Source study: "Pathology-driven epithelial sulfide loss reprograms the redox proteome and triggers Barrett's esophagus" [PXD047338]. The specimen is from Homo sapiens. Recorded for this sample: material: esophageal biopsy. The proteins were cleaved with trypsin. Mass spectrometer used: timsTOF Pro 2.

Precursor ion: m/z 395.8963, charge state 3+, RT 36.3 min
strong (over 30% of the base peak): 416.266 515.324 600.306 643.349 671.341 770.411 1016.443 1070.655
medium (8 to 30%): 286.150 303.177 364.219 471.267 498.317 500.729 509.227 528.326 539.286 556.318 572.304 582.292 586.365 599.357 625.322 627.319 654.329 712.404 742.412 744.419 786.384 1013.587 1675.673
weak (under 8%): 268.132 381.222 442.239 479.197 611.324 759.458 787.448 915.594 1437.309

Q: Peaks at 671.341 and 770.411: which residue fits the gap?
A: Peak-to-peak difference 99.070; matches valine (V), residue mass 99.068.

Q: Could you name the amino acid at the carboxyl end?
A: R = arginine.

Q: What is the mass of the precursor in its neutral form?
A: Subtract 1.00728 from the m/z and multiply the result by 3: 1184.667 Da.

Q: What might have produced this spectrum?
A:
  DGLRGTAVLQR (prob. 0.99)

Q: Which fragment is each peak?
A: 671.341 b7; 416.266 y3; 643.349 a7; 1070.655 y10; 515.324 y4; 770.411 b8; 600.306 b6; 586.365 y5; 286.150 y2-NH3; 303.177 y2; 582.292 b6-H2O; 442.239 b4; 268.132 b3-H2O

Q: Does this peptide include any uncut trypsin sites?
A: Missed after R4; count 1.

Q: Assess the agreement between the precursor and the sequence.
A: The calculated value is m/z 395.8948, and the resulting error is +3.8 ppm.

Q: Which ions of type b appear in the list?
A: b4, b6, b7 and b8.

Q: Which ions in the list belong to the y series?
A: y2, y3, y4, y5 and y10.